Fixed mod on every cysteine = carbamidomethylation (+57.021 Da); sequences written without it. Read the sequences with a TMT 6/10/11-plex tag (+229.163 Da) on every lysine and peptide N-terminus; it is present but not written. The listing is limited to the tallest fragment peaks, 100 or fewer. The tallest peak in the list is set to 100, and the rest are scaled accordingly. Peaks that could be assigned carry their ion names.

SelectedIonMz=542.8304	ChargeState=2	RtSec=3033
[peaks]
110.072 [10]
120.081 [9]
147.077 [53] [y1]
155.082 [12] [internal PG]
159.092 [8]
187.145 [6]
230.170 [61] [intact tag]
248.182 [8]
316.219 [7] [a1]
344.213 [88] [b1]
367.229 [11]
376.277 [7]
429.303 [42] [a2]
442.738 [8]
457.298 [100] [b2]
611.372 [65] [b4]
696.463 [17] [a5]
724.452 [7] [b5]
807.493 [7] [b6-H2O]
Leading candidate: NIPGITLQ, high
Modifications: only the fixed ones
Molecular formula: C46[13C]4H86N11[15N]O14
Monoisotopic mass: 1083.6491 Da
Cleavages seen: 5 of 7
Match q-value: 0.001
Taxon: Danio rerio
Termini: one end was not made by the enzyme

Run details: Sampled organism(s): Danio rerio. Sample conditions: material: liver; time: 21 days exposure. Protein digestion was performed with trypsin. Data were collected on Q Exactive.